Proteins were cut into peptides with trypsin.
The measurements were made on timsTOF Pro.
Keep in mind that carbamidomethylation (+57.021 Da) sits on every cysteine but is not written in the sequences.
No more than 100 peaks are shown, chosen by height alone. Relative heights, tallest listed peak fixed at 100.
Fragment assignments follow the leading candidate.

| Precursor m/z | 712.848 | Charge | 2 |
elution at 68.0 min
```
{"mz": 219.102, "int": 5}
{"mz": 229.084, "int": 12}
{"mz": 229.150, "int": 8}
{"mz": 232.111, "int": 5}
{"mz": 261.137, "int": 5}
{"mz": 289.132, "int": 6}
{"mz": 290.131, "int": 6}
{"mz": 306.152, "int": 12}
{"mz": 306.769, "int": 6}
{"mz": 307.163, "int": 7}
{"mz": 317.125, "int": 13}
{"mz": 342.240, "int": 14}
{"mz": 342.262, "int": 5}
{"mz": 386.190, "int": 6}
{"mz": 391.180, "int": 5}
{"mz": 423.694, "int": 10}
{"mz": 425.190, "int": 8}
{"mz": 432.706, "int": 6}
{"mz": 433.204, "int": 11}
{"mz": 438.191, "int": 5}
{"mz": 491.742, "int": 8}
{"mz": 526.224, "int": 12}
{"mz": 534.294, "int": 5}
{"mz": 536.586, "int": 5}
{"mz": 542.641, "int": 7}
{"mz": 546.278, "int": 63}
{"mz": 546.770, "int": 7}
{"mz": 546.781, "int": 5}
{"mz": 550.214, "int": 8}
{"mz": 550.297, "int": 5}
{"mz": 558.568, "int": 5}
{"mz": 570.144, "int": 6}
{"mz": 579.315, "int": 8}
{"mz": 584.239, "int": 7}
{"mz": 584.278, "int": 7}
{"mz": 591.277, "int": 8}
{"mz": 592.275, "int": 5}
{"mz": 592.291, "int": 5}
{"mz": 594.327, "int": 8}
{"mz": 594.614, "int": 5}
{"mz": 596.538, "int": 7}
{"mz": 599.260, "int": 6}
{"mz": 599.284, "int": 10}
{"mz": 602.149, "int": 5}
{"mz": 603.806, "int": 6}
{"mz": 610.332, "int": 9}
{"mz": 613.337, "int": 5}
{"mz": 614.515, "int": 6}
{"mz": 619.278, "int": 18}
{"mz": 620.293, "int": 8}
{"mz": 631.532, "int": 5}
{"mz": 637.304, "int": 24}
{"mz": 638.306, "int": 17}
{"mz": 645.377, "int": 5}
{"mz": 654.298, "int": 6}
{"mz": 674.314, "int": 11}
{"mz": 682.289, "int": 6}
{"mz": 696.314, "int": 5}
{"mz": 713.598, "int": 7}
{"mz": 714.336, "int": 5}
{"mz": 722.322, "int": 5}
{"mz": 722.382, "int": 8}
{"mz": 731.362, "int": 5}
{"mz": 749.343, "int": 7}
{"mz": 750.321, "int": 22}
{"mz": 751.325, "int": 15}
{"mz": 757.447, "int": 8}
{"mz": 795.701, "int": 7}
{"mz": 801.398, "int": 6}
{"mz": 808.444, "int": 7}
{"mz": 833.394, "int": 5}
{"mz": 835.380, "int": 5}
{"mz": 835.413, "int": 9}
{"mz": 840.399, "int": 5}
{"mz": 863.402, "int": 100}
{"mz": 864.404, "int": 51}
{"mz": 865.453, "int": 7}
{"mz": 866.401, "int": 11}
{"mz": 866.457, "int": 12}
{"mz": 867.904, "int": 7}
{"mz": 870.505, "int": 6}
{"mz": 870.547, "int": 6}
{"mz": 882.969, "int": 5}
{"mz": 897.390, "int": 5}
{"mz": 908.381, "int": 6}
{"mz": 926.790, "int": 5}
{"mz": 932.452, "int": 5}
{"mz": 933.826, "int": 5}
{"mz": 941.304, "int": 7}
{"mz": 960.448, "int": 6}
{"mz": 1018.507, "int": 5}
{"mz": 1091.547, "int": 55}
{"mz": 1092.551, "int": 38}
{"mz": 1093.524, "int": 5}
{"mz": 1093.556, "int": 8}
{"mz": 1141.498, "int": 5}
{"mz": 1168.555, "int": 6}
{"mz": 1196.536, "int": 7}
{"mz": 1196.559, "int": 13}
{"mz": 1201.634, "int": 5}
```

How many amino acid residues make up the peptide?
12 residues in total.

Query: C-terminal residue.
Leucine or isoleucine, written L/I.

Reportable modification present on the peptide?
No modifications to list.

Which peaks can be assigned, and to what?
y10++ (546.278) | y10 (1091.547) | y10 M+1 (1092.551) | internal-PEGPTH (619.278) | y3 (342.240) | b10 (1196.559) | a2 (306.152) | y5 (610.332) | y10 M+2 (1093.556) | y2 (229.150) | y7 (808.444) | y8 (865.453) | b5-H2O (599.260) | a10 (1168.555) | y10++ M+1 (546.781) | b6-H2O (696.314)

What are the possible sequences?
WFPEGPTHMLPL (very strong, 99%)

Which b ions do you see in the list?
b10.

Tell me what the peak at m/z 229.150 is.
For m/z 229.150, the assignment is y2: the last 2 residues (PL), charge 1+.

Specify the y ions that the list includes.
y2, y3, y5, y7, y8 and y10.